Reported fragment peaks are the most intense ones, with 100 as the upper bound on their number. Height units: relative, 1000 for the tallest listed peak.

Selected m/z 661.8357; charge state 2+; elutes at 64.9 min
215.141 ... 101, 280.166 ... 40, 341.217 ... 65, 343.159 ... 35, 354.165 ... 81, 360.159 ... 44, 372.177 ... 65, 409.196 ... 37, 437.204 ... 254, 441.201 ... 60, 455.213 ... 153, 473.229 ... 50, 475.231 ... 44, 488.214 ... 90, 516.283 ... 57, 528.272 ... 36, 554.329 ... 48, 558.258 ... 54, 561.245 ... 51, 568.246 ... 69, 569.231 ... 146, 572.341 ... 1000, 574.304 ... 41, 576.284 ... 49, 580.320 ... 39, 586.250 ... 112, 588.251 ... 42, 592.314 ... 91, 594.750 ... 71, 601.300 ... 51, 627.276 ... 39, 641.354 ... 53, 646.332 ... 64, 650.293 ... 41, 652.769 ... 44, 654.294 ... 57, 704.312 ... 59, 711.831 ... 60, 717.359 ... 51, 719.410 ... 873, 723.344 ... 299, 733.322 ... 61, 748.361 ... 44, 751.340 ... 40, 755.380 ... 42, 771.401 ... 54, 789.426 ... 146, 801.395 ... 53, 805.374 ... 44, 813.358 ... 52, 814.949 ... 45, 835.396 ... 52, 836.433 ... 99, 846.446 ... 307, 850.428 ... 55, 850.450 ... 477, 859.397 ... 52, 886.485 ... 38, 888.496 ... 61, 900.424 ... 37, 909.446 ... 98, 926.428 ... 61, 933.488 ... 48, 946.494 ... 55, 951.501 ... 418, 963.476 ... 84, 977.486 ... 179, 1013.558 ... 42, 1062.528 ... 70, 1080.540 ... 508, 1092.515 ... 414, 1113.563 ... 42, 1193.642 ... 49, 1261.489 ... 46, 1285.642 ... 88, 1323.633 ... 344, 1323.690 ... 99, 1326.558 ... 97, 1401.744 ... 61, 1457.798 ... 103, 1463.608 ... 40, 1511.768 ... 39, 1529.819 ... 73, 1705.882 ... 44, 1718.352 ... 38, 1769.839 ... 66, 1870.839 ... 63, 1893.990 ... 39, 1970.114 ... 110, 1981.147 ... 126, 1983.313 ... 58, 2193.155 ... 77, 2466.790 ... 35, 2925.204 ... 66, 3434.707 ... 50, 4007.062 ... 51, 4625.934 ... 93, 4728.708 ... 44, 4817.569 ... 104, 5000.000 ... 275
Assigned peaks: 572.341: y6 | 719.410: y7 +F | 850.450: y8 +M | 951.501: y9 +T | 1080.540: y10 +E | 1193.642: y11 +I | 372.177: b3 +EIE | 473.229: b4 +T | 751.340: b6 +MF | 554.329: y6-H2O | 933.488: y9-H2O | 1062.528: y10-H2O | 354.165: b3-H2O | 455.213: b4-H2O | 586.250: b5-H2O | 733.322: b6-H2O | 215.141: a2 | 723.344: a6
Possible peptides: {"EIETMFPSLAGK": 0.99}
Modifications: none; Calculated monoisotopic mass: 1321.6588 Da; Precursor error: -1.5 ppm; Intensity explained: 41%; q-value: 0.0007

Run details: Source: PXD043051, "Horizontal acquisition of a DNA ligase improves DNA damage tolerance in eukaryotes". Species: Adineta vaga. Conditions of this sample: material: whole animal soluble protein extract. Peptides were produced with trypsin as the protease. Instrument = timsTOF Pro.